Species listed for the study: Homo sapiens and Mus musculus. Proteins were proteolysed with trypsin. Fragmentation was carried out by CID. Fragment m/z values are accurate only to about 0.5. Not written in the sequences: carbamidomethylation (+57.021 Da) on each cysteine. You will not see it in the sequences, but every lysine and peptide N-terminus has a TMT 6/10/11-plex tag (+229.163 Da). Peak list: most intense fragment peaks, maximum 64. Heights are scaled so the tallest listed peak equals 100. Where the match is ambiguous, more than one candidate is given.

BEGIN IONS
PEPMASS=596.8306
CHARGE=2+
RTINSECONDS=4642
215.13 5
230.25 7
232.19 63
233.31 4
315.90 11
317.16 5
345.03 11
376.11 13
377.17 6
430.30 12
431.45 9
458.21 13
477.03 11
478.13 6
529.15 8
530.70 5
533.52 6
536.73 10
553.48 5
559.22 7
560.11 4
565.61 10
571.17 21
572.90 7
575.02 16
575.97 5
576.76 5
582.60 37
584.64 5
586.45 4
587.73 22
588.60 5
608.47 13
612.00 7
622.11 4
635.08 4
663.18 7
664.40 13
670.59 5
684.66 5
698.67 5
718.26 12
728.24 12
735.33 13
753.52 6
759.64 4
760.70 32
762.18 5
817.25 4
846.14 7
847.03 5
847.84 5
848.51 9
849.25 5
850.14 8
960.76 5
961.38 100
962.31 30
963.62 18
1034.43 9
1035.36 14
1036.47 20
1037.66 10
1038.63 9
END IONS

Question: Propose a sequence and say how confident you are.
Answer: DLIFQDGR (0.99)

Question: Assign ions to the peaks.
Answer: [(232.19, "y2+ +GR"), (622.11, "y5+ +FQD"), (735.33, "y6+ +I"), (848.51, "y7+ +L"), (345.03, "b1+ +D"), (458.21, "b2+ +L"), (571.17, "b3+ +I"), (718.26, "b4+ +F"), (961.38, "b6+ +QD"), (215.13, "y2-NH3+"), (317.16, "a1+"), (430.30, "a2+"), (587.73, "prec-H2O++"), (962.31, "b6+ isotope")]

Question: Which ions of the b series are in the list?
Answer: b1, b2, b3, b4 and b6.